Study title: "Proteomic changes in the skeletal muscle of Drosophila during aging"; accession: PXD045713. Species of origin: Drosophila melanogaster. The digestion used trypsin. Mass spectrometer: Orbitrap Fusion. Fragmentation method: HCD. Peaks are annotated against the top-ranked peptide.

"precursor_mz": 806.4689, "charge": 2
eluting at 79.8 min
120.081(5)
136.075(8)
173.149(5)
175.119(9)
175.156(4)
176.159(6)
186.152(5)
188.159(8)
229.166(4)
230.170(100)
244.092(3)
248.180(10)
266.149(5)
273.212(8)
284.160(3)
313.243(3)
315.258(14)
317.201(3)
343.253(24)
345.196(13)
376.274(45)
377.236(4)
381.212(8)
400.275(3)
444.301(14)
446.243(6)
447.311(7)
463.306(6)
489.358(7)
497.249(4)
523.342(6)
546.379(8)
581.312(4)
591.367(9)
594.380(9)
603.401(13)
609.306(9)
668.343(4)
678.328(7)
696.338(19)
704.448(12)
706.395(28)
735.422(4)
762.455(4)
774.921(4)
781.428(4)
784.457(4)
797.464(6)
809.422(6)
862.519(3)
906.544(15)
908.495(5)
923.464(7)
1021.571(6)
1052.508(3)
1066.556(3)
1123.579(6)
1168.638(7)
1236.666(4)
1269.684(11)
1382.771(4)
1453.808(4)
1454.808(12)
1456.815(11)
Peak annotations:
120.081 → immonium F
230.170 → intact tag
315.258 → a(1)
343.253 → b(1)
376.274 → y(1)
444.301 → b(2)
489.358 → y(2)
546.379 → y(3)
591.367 → b(3)
603.401 → y(4)
704.448 → y(5)
706.395 → b(4)
797.464 → p-H2O^2+
906.544 → y(7)
908.495 → b(6)
1021.571 → y(8)
1066.556 → b(8)
1123.579 → b(9)
1168.638 → y(9)
1236.666 → b(10)
1269.684 → y(10)
ID: (tmt)-LTFDTTTGGLK(tmt)
Estimated probability: 0.99
Modifications: a TMT 6/10/11-plex tag on the N-terminus and a TMT 6/10/11-plex tag on K11 | Chemical formula: C67[13C]8H124N14[15N]2O22 | Calculated monoisotopic mass: 1610.9285 Da | Share of listed intensity explained: 57% | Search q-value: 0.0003 | Measured neutral mass: 1610.923 Da | Order not shown by the fragments: none